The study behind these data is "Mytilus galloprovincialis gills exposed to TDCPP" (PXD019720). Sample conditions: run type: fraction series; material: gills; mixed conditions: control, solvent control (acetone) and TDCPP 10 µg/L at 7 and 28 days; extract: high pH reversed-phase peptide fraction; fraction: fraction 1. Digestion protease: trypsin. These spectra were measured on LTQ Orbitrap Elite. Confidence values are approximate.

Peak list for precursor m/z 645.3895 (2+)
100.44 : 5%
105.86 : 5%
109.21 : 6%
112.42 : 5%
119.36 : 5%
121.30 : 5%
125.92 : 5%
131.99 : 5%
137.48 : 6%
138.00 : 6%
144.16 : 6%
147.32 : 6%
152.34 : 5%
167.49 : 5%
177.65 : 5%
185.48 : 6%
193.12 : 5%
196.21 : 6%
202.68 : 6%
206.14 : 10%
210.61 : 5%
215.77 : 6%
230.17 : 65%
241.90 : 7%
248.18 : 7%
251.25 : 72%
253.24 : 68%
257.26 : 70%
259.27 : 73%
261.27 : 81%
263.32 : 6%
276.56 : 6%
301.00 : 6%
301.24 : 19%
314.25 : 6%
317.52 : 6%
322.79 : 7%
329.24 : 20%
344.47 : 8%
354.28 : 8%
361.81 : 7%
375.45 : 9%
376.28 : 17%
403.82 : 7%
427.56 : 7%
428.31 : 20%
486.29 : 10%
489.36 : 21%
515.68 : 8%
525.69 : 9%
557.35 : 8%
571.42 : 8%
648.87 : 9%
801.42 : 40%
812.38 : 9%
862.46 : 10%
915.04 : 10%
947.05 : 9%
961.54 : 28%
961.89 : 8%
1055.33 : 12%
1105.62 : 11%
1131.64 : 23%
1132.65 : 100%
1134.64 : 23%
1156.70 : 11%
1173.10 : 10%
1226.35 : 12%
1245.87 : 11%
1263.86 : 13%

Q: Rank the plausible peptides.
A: {"(+229.16)-VVEEDLK(+229.16)": "strong, 90%"}

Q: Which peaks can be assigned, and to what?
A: [(230.17, "tag ion"), (301.24, "a_1"), (329.24, "b_1"), (376.28, "y_1"), (428.31, "b_2"), (489.36, "y_2"), (557.35, "b_3"), (801.42, "b_5"), (961.54, "y_6")]